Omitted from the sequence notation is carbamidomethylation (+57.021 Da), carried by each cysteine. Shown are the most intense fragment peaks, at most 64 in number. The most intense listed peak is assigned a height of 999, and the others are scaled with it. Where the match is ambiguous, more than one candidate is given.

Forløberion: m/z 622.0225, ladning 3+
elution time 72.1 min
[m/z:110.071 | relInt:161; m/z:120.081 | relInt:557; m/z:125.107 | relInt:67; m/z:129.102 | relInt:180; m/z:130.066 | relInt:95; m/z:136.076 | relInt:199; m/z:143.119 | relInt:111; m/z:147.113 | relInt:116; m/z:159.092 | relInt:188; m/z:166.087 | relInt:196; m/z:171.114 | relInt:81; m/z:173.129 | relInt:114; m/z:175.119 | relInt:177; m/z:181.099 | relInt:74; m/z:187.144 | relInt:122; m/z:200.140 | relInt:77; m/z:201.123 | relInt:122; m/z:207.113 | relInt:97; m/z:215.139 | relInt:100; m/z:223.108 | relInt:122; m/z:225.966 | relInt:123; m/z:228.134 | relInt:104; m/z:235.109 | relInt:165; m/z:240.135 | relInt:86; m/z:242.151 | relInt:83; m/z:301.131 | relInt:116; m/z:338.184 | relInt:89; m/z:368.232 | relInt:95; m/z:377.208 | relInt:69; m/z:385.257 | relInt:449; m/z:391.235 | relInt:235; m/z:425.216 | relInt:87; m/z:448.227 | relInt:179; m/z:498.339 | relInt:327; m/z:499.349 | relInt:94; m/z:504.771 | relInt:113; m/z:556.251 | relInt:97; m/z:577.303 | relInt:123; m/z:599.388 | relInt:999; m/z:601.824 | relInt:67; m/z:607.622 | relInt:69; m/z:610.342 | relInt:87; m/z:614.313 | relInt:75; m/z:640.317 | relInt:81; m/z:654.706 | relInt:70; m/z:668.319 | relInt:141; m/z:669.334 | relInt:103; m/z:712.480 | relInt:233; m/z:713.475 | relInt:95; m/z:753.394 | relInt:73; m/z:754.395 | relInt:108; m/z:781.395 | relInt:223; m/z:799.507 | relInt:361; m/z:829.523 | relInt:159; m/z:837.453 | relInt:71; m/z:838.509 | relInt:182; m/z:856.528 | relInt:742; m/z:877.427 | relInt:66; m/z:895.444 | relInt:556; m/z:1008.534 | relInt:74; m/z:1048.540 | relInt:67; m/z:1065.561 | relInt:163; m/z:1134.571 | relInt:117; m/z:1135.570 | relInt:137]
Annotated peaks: 110.071: imm. H; 143.119: internal-GL-CO; 159.092: imm. W; 171.114: internal-GL; 173.129: a2; 175.119: y1; 187.144: internal-LT-CO; 200.140: internal-LN-CO; 201.123: b2; 215.139: internal-LT; 228.134: internal-LN; 338.184: b3; 368.232: y3-NH3; 385.257: y3; 425.216: b4; 448.227: b8²⁺; 498.339: y4; 504.771: b9²⁺; 599.388: y5; 668.319: b6; 712.480: y6; 781.395: b7; 799.507: y7; 838.509: y8-H2O; 856.528: y8; 877.427: b8-H2O; 895.444: b8; 1008.534: b9; 1048.540: b10-NH3; 1065.561: b10; 1134.571: b11-H2O; 1135.570: b11-NH3
Putative IDs:
1. LSHSWGLNLGSLTLPLR | 99%
Theoretical neutral mass: 1863.0367 Da; Error: +4.8 ppm; Share of listed intensity explained: 63%; Neutral mass: 1863.046 Da; Order not fixed by the main ion series: L1-S2, W5-G6, P15-L16

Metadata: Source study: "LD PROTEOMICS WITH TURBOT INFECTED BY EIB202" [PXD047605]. In terms of species, the sample is from Scophthalmus maximus. Sample details: material: liver lipid droplets; time: 48 hours post-injection; treatment: PBS injection (control). Proteins were proteolysed with trypsin. Setup: Q Exactive HF, HCD.